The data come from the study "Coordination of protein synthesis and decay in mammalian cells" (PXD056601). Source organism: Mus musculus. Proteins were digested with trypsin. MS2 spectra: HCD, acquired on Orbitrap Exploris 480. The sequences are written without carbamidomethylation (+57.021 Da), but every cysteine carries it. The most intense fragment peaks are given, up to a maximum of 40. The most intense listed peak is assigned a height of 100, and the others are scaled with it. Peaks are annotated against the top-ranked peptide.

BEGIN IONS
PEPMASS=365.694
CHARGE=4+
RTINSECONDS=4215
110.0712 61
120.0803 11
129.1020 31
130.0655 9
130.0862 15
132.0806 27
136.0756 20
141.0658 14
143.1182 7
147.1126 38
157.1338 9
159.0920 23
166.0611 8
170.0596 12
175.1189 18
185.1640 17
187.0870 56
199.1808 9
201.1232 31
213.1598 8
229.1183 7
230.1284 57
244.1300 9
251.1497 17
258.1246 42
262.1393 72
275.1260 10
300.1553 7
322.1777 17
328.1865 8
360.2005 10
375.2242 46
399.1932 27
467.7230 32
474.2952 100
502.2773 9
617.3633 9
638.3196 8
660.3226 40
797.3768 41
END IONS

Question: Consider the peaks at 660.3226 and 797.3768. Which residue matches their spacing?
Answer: A gap of 137.0542 fits histidine (H), residue mass 137.0589.

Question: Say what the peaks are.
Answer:
175.1189,y1 +R
360.2005,y3 +AN
660.3226,y5 +WN
797.3768,y6 +H
399.1932,y6^2
467.7230,y7^2 +H
638.3196,y10^2 +DII
300.1553,b3 +LAD
157.1338,a2
110.0712,imm(H)
159.0920,imm(W)

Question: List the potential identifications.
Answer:
1. LADIIHHWNANR (0.99)

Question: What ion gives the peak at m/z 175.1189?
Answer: The peak at m/z 175.1189 comes from y1, that is, the last residue (R), charge 1+.

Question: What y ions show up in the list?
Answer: y1, y3, y5, y6, y7 and y10.